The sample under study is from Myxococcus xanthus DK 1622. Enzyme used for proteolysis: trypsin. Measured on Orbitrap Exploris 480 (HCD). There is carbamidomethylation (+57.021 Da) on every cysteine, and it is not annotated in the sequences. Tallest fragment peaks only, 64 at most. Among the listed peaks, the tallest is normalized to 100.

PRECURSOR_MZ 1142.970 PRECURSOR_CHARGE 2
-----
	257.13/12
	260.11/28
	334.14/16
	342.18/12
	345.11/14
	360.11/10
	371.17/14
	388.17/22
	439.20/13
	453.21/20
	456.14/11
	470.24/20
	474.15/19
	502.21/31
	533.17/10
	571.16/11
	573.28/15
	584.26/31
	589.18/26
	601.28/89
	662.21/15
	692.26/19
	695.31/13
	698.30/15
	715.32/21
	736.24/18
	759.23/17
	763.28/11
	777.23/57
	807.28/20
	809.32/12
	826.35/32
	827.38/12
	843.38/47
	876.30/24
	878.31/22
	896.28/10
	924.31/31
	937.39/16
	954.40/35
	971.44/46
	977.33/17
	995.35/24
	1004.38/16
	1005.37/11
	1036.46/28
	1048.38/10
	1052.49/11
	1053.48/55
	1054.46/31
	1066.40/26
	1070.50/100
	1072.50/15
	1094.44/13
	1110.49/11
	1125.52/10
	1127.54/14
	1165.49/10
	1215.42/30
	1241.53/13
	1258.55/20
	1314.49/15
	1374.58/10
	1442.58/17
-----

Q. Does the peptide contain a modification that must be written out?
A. Nope.

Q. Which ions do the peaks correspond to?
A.
y4 439.20
y12 1215.42
y13 1314.49
y14 1442.58
b2 260.11
b3 388.17
b4 502.21
b5 601.28
b6 715.32
b7 843.38
b8 971.44
b9 1070.50
b10 1127.54
b11 1258.55
b5-NH3 584.26
b6-NH3 698.30
b7-NH3 826.35
b8-NH3 954.40
b9-H2O 1052.49
b9-NH3 1053.48
b10-NH3 1110.49
b11-NH3 1241.53
a5 573.28
internal QQ 257.13
internal DFA 334.14
internal QNV 342.18
internal DGGD 345.11
internal DED 360.11
internal QQN 371.17
internal QQNV 470.24

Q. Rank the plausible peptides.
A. MQQNVNQQVGMDGGDEDFAAM
Posterior probability: 99%
Competing matches: none found

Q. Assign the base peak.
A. Peak m/z 1070.50 -> b9: the first 9 residues (MQQNVNQQV), charge 1+.

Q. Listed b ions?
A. b2, b3, b4, b5, b6, b7, b8, b9, b10 and b11.

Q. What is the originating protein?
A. Small ribosomal subunit protein bS1 (rpsA, Q1D5U8), residues 1 to 21.

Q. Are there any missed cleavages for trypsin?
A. Missed cleavages: none.